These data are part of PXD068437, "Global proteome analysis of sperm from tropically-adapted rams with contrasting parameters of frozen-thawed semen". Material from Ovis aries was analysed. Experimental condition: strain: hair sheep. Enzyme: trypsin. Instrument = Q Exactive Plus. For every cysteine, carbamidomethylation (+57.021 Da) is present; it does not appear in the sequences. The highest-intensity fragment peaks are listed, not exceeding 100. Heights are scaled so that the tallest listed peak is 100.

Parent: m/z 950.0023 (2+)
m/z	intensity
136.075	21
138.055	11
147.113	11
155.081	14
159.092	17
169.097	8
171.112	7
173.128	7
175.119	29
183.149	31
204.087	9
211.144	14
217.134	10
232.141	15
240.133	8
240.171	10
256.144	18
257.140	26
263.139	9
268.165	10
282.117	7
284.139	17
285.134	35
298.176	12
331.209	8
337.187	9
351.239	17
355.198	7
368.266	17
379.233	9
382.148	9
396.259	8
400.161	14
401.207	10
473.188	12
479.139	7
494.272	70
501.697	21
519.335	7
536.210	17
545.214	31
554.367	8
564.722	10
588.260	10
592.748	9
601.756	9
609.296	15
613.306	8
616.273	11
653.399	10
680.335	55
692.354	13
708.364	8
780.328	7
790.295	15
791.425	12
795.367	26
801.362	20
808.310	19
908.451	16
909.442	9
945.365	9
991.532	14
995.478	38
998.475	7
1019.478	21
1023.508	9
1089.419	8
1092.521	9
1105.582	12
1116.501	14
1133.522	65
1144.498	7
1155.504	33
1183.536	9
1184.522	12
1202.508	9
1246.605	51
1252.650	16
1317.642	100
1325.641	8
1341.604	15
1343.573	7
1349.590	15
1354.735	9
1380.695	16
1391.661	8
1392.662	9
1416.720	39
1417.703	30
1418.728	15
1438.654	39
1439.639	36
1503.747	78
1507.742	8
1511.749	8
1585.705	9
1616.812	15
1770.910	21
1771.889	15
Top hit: KGPISVAINAFGMQFYR
Assignment confidence: 99%
Modified residues: none
Calculated monoisotopic mass: 1897.9873 Da
Neutral mass: 1897.990 Da
Order taken from the database: G2-P3, A10-F11, G12-M13, Q14-Y16
Peak annotations: immonium Y (136.08), b2-NH3 (169.10), y1 (175.12), int. GPI (268.17), int. PIS (298.18), int. GPIS (355.20), a4 (368.27), b4-NH3 (379.23), b4 (396.26), y4 (613.31), b7 (653.40), y6 (801.36), y8 (1019.48), y9-NH3 (1116.50), y9 (1133.52), y10 (1246.61), y11 (1317.64), y12 (1416.72), y13 (1503.75), y14 (1616.81), y16 (1770.91)